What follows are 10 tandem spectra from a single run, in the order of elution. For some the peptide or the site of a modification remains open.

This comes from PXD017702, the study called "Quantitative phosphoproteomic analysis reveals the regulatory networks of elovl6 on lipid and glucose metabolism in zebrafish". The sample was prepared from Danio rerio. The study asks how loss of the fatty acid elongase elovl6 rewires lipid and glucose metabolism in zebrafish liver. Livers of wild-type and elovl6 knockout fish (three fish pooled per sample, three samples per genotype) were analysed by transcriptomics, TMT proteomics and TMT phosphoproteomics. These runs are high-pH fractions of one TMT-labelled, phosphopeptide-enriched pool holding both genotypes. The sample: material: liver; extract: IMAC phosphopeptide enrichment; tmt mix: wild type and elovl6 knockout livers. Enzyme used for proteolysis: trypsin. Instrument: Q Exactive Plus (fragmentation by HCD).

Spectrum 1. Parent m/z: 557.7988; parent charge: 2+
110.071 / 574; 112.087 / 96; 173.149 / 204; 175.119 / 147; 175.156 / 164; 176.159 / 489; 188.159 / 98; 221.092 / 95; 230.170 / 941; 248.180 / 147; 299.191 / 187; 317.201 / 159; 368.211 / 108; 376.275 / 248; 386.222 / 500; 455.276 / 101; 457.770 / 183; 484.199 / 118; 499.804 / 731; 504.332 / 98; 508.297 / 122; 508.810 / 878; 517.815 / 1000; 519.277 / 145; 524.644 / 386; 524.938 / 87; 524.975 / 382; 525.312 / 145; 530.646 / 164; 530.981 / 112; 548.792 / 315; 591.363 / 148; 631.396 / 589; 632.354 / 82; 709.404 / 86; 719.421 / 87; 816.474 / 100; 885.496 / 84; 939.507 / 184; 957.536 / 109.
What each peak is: no ion series assigned
Best candidate: unassigned
Neutral mass: 1113.583 Da

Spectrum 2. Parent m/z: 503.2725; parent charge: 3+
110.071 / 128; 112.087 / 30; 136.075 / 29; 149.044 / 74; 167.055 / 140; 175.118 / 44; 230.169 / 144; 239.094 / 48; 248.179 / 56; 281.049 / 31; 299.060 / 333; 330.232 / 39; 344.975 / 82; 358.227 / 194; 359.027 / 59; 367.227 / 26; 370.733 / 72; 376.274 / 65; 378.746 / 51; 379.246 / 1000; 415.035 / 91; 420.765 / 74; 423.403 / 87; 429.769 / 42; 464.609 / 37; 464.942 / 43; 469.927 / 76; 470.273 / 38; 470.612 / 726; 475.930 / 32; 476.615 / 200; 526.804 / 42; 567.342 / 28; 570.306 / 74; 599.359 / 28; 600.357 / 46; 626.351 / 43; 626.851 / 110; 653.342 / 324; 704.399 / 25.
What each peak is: {"112.09": "imm. R-NH3", "230.17": "intact tag", "330.23": "a1", "358.23": "b1", "370.73": "y4-NH3++", "376.27": "y1", "379.25": "y4++", "420.77": "y5-H3PO4++", "470.61": "prec-H3PO4+++", "526.80": "y7-H3PO4++", "570.31": "b3", "653.34": "b4-H3PO4"}
Best candidate: (tmt)-QPDT(ph)PRQK(tmt), probability 55%
Neutral mass: 1506.796 Da

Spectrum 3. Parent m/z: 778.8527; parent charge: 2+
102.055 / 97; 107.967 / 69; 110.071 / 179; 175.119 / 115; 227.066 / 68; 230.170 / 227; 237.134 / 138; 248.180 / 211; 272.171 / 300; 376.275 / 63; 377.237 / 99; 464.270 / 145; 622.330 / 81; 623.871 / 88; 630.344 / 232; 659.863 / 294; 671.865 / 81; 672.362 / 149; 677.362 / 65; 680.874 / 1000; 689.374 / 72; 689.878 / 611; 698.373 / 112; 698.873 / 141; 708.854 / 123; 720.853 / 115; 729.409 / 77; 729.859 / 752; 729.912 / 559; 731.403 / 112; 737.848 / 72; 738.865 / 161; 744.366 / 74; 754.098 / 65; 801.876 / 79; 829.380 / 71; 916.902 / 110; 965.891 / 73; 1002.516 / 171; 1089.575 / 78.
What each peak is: {"110.07": "imm. H", "175.12": "y1", "230.17": "intact tag", "272.17": "y2", "377.24": "b1", "464.27": "b2", "630.34": "b4-H3PO4", "729.86": "prec-H3PO4++", "731.40": "y6-H3PO4", "829.38": "y6"}
Best candidate: (tmt)-FSPS(ph)PRHS(ph)PR, probability 80%
Neutral mass: 1555.691 Da

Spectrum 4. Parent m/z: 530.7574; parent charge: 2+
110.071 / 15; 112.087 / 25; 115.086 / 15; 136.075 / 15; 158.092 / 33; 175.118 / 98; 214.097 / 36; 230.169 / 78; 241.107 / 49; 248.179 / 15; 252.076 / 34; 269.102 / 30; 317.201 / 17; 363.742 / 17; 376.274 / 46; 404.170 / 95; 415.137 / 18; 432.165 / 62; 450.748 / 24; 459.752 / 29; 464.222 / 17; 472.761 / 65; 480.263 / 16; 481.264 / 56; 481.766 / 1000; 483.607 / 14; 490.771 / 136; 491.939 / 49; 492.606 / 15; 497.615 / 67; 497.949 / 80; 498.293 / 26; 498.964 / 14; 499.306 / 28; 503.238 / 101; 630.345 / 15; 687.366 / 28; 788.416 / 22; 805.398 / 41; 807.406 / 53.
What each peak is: {"112.09": "imm. R-NH3", "158.09": "y1-NH3", "175.12": "y1", "230.17": "intact tag", "317.20": "b1", "464.22": "y4", "481.77": "prec-H3PO4++", "499.31": "b3-H3PO4", "630.35": "b4-H3PO4", "687.37": "b5-H3PO4", "788.42": "b6-H3PO4"}
Best candidate: (tmt)-SLS(ph)MGTR, probability 80% or (tmt)-S(ph)LSMGTR, probability 5%
Species: Danio rerio; Neutral mass: 1059.500 Da

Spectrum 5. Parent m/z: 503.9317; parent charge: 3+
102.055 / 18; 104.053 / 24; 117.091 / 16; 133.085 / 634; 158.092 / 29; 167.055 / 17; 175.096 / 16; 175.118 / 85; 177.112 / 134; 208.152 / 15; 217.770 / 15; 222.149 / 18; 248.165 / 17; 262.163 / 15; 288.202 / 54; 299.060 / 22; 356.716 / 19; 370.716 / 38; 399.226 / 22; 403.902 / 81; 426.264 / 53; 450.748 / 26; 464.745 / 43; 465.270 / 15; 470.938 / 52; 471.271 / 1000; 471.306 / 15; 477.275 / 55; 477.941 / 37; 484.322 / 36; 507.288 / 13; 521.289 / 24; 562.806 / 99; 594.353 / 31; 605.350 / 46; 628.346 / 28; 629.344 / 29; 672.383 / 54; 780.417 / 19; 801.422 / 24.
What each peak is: {"102.06": "imm. E", "104.05": "imm. M", "158.09": "y1-NH3", "175.12": "y1", "222.15": "b2++", "262.16": "b3-NH3++", "288.20": "y2", "370.72": "b5++", "399.23": "b6++", "426.26": "b2-NH3", "464.75": "b7++", "471.27": "prec-H3PO4+++", "484.32": "y4-H3PO4", "521.29": "b8++", "562.81": "b9-H3PO4++", "594.35": "b4-NH3", "672.38": "y6-H3PO4", "780.42": "b6-NH3", "801.42": "y7-H3PO4"}
Best candidate: (tmt)-RGPAEGMLT(ph)LR, probability 98%
Molecular formula: C58[13C]4H110N18[15N]O20PS; Intensity explained: 56%; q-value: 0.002; Species: Danio rerio; Neutral mass: 1508.773 Da; Order not shown by the fragments: R1-G2, P3-E5

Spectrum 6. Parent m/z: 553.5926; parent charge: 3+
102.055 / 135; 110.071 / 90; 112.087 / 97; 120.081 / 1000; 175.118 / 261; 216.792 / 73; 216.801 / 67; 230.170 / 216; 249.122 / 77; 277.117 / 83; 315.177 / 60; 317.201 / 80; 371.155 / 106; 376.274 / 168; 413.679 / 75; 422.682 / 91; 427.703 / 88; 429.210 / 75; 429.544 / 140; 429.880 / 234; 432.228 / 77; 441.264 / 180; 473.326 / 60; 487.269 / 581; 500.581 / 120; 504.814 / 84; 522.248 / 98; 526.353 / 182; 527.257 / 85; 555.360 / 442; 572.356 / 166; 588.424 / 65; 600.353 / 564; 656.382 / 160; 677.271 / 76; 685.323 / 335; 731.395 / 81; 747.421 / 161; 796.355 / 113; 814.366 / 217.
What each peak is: {"102.06": "imm. E", "112.09": "imm. R-NH3", "120.08": "imm. F", "230.17": "intact tag", "249.12": "FE-CO internal", "277.12": "FE internal", "315.18": "SAR internal", "371.16": "y4-H3PO4", "487.27": "b3", "527.26": "y5-H3PO4", "600.35": "b4", "685.32": "y7-H3PO4", "747.42": "b5", "814.37": "y8-H3PO4"}
Best candidate: (tmt)-EAGIFESARPS(ph)GE, probability 80% or (tmt)-EAGIFES(ph)ARPSGE, probability 15%
Species: Danio rerio; Neutral mass: 1657.756 Da

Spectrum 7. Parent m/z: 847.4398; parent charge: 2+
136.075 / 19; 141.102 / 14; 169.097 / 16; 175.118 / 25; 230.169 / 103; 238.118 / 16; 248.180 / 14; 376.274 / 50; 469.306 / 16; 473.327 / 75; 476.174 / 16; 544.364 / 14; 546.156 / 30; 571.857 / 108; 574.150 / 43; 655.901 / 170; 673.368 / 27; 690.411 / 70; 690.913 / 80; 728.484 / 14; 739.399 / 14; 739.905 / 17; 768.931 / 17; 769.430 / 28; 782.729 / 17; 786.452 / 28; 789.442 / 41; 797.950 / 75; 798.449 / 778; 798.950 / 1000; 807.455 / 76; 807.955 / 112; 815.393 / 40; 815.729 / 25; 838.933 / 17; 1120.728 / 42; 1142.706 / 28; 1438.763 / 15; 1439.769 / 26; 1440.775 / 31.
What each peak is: no ion series assigned
Best candidate: no confident match
Neutral mass: 1692.865 Da

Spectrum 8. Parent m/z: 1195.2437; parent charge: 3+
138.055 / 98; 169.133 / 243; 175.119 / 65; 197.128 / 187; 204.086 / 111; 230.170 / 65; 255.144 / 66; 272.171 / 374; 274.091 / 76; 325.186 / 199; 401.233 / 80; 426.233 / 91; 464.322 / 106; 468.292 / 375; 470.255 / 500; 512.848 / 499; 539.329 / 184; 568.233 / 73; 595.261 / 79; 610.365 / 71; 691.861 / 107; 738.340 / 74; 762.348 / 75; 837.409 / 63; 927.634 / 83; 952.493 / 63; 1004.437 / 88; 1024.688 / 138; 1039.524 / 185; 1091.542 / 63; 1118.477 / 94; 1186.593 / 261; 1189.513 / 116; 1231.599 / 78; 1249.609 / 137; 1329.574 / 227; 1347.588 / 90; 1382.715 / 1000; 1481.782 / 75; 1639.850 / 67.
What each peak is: no ion series assigned
Best candidate: not identified
Neutral mass: 3582.709 Da

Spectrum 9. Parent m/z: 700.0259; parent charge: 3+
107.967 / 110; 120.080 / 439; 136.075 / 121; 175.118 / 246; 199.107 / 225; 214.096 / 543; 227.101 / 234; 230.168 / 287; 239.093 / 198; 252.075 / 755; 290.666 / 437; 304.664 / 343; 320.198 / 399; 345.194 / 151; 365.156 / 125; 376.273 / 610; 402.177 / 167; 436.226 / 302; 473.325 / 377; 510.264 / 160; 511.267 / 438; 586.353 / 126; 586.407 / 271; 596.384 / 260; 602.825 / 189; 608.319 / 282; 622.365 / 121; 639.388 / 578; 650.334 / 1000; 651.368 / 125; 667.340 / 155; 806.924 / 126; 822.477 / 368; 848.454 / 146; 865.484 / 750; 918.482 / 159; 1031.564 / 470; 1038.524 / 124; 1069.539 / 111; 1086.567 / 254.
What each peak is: no ion series assigned
Best candidate: no reliable match
Neutral mass: 2097.056 Da

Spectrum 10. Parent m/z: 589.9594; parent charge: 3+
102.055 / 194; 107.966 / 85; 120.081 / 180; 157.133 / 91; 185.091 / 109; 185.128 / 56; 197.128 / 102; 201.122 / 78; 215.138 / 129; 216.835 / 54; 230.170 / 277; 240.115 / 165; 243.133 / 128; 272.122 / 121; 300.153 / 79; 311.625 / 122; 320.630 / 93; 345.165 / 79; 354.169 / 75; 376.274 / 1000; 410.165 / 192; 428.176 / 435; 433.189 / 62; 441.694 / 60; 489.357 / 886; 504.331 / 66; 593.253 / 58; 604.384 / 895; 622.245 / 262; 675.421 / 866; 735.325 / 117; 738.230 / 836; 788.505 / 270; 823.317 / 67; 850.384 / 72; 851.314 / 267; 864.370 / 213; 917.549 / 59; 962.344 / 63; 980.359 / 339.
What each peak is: no ion series assigned
Best candidate: unassigned
Neutral mass: 1766.856 Da